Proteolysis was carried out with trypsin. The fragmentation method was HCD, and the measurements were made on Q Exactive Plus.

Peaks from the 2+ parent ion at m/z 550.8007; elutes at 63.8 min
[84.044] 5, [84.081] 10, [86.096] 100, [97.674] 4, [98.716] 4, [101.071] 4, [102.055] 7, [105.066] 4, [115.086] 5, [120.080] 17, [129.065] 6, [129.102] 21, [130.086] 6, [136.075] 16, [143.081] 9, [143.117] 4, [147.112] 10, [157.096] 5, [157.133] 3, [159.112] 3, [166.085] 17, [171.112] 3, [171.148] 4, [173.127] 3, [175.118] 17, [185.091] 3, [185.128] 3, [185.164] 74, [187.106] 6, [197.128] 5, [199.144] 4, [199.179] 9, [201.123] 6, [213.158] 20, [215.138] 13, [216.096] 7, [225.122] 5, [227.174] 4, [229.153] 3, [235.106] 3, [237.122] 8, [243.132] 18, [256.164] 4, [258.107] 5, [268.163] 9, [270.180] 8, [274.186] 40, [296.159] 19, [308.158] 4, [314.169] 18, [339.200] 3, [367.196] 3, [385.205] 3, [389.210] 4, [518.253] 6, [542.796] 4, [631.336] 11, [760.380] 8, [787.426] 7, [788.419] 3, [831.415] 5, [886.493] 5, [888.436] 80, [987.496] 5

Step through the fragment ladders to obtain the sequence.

With a charge of 2+, the precursor at m/z 550.8007 amounts to 1099.587 Da as a neutral molecule.

y fragments, read from the C-terminus, starting with one water and one proton (19.018):
y1 175.118: +156.100 = R
y2 274.186: +99.068 = V
y3 389.210: +115.024 = D
y4 518.253: +129.043 = E
y5 631.336: +113.083 = L/I
y6 760.380: +129.044 = maybe E
y7 831.415: +71.035 = A
y8 888.436: +57.021 = G
y9 987.496: +99.060 = V
Spacing between the final y ion and MH+: 113.10 = L/I

Stepping through the b ions from the N-terminus, beginning from a proton (1.007):
b2 213.158: +212.151 = maybe L/I + V; order not shown
b3 270.180: +57.022 = G

What the steps support is LVGA<gap 129.044>LEDVR; they leave the rest open. Any L could be I.

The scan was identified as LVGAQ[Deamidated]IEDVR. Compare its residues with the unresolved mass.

Q[Deamidated] weighs 129.043, for the gap of 129.044.
Peptide mass: 1099.587 Da (calculated).

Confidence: 99%
Peak assignments:
84.04: E-H2O immonium
86.10: L/I immonium
101.07: internal GA-CO
102.06: E immonium
129.07: internal GA
129.10: internal VG-CO
157.10: internal VG
175.12: y1
185.16: a2
213.16: b2
215.14: internal Q[Deamidated]I-CO
243.13: internal Q[Deamidated]I
258.11: internal GAQ[Deamidated]
270.18: b3
274.19: y2
314.17: internal AQ[Deamidated]I
389.21: y3
518.25: y4
631.34: y5
760.38: y6
831.42: y7
888.44: y8
987.50: y9